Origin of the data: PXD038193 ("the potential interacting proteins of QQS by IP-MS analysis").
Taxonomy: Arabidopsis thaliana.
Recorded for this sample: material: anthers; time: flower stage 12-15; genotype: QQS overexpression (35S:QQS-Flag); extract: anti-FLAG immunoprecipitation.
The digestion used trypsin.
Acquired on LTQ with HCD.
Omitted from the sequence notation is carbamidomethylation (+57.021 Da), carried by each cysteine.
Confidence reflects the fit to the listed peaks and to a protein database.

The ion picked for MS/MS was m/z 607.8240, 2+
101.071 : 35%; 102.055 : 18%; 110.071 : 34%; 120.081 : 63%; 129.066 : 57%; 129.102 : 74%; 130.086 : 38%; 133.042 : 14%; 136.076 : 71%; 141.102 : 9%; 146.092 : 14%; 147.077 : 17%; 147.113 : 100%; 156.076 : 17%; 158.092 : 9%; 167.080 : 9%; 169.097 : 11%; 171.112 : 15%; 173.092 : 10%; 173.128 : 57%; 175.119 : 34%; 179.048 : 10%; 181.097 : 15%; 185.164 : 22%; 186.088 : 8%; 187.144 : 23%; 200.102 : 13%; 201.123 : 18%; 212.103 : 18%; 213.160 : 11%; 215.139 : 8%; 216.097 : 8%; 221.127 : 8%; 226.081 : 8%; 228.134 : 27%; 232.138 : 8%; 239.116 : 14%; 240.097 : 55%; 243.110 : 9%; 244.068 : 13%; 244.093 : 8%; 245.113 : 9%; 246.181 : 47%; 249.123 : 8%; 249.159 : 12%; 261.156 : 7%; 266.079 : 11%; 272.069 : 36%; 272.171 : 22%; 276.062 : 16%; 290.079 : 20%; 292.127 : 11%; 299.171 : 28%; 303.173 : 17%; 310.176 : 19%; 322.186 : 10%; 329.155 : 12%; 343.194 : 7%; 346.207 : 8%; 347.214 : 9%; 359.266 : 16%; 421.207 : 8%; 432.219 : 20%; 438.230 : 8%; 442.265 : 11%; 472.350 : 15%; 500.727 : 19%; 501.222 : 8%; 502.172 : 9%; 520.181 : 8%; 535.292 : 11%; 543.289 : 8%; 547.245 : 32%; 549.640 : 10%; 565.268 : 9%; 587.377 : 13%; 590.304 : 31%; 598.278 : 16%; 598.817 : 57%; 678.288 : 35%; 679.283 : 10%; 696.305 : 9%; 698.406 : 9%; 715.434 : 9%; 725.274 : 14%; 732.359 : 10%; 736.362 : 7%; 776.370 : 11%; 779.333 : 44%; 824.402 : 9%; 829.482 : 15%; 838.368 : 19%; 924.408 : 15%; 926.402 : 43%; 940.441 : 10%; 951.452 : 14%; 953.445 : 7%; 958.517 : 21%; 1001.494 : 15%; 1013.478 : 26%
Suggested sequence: QQENQDLLVK, 99%
Monoisotopic mass: 1213.6303 Da
Error: +2.6 ppm
Explained intensity: 29%
Observed mass: 1213.633 Da
Order not fixed by the main ion series: none
Identified fragments:
147.113 y1
246.181 y2
359.266 y3
472.350 y4
587.377 y5
715.434 y6
829.482 y7
958.517 y8
129.102 y1-H2O
130.086 y1-NH3
698.406 y6-NH3
239.116 b2-H2O
240.097 b2-NH3
838.368 b7-H2O
951.452 b8-H2O
101.071 a1
598.817 parent-H2O(2+)
102.055 imm E